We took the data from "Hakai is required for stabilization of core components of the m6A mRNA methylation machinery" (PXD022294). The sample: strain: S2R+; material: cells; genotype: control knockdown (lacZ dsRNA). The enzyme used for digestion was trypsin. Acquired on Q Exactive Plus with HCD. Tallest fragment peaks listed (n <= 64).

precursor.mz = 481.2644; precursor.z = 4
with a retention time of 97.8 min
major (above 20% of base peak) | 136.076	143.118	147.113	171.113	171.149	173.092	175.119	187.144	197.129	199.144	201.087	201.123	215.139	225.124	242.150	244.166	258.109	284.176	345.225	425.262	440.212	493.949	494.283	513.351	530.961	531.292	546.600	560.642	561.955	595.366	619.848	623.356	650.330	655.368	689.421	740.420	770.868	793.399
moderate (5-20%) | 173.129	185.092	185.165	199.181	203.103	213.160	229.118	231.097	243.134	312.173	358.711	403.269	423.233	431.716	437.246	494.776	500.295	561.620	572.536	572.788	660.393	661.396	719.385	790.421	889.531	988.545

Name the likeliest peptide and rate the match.
#1 EIAEGLAHIHQQGIIHR, secure

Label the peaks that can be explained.
175.119: y1+ | 425.262: y3+ | 595.366: y5+ | 988.545: y8+ | 494.776: y8++ | 619.848: y10++ | 655.368: y11++ | 437.246: y11+++ | 740.420: y13++ | 493.949: y13+++ | 560.642: y15+++ | 243.134: b2+ | 225.124: b2-H2O+ | 215.139: a2+ | 242.150: internal GLA | 258.109: internal AEG | 494.283: y13+++ 13C

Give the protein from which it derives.
non-specific serine/threonine protein kinase (Gcn2, A0A0B4KHX7), residues 729 to 745.